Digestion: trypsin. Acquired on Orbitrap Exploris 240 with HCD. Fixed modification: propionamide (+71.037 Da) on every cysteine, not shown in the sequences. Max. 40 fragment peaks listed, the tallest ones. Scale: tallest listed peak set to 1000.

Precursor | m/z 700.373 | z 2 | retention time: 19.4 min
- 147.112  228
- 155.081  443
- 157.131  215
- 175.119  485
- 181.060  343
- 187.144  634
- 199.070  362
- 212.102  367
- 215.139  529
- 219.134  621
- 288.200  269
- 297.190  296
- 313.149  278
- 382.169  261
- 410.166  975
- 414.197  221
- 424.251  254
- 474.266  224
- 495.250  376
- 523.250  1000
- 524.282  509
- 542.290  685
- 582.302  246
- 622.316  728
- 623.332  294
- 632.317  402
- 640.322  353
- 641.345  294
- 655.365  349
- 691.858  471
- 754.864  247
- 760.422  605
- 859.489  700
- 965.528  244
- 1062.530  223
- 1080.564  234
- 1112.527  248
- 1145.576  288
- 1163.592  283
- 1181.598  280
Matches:
1) ESGPGLVKPSQTLS	highly likely, 90%
Mods: none | Chemical formula: C60H102N16O22 | Explained intensity: 61% | Bonds covered: 5 of 13 | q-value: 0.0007 | Measured neutral mass: 1398.731 Da | Peptide ends: one end was not made by the enzyme | Order taken from the database: E1-L6, P9-Q11, L13-S14
Peaks accounted for: 155.081 -> GP internal | 187.144 -> TL-CO internal | 199.070 -> b_2-H2O+ | 212.102 -> GPG internal | 215.139 -> TL internal | 219.134 -> y_2+ | 313.149 -> PSQ internal | 410.166 -> b_5-H2O+ | 414.197 -> PSQT internal | 523.250 -> b_6-H2O+ | 582.302 -> b_12-H2O++ | 622.316 -> b_7-H2O+ | 632.317 -> y_6+ | 640.322 -> b_7+ | 691.858 -> precursor-NH3++ | 760.422 -> y_7+ | 859.489 -> y_8+ | 1080.564 -> b_11+ | 1163.592 -> b_12-H2O+ | 1181.598 -> b_12+